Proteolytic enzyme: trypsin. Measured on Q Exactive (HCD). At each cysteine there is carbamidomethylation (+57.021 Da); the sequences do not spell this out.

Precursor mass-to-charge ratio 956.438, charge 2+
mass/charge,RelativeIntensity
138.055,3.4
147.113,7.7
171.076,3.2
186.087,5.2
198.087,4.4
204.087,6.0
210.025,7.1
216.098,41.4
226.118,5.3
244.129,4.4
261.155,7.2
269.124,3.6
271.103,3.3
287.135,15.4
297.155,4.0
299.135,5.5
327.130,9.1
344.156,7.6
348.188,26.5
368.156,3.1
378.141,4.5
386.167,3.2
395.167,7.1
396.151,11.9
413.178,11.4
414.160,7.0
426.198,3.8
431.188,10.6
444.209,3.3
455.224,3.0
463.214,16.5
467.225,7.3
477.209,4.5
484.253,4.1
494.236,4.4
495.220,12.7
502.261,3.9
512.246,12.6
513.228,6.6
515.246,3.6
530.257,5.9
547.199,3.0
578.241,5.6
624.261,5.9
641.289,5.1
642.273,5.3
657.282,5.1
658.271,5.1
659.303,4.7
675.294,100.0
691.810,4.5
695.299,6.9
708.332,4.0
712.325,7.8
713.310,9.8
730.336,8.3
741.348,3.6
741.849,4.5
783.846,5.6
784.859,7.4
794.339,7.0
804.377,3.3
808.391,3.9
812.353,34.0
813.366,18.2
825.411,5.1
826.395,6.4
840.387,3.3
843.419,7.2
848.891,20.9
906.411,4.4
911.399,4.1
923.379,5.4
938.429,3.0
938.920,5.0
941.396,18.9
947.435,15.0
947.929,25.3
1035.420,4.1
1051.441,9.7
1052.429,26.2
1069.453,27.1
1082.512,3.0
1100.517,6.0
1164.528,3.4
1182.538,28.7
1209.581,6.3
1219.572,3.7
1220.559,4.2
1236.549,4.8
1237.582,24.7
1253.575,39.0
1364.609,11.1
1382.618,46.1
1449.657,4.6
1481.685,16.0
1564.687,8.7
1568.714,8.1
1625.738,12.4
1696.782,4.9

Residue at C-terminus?
The residue is lysine (K).

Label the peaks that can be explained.
147.113 → y1 +K
261.155 → y2 +N
348.188 → y3 +S
463.214 → y4 +D
578.241 → y5 +D
675.294 → y6 +P
812.353 → y7 +H
941.396 → y8 +E
1069.453 → y9 +Q
1182.538 → y10 +I
1253.575 → y11 +A
1382.618 → y12 +E
691.810 → y12²⁺
1481.685 → y13 +V
741.348 → y13²⁺
1568.714 → y14 +S
784.859 → y14²⁺
1625.738 → y15 +G
813.366 → y15²⁺
1696.782 → y16 +A
848.891 → y16²⁺
216.098 → b2 +TN
287.135 → b3 +A
344.156 → b4 +G
431.188 → b5 +S
530.257 → b6 +V
659.303 → b7 +E
730.336 → b8 +A
843.419 → b9 +I
1100.517 → b11 +QE
1237.582 → b12 +H
1449.657 → b14 +PD
1564.687 → b15 +D
244.129 → y2-NH3
657.282 → y6-H2O
658.271 → y6-NH3
794.339 → y7-H2O
923.379 → y8-H2O
1051.441 → y9-H2O
1052.429 → y9-NH3
1164.528 → y10-H2O
1236.549 → y11-NH3
1364.609 → y12-H2O
198.087 → b2-H2O
269.124 → b3-H2O
327.130 → b4-NH3
413.178 → b5-H2O
414.160 → b5-NH3
512.246 → b6-H2O
513.228 → b6-NH3
641.289 → b7-H2O
642.273 → b7-NH3
712.325 → b8-H2O
713.310 → b8-NH3
825.411 → b9-H2O
826.395 → b9-NH3
1082.512 → b11-H2O
1219.572 → b12-H2O
1220.559 → b12-NH3
502.261 → a6
1209.581 → a12
947.435 → parent-H2O²⁺
947.929 → parent-NH3²⁺
186.087 → int NA
395.167 → int QEH
741.849 → y13²⁺+i

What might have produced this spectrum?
{"TNAGSVEAIQEHPDDSNK": 0.99}

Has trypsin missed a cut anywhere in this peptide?
The peptide contains none.

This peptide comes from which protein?
Lethal giant larvae (PLOB_00004736, A0ABN8NB81), residues 184 to 201.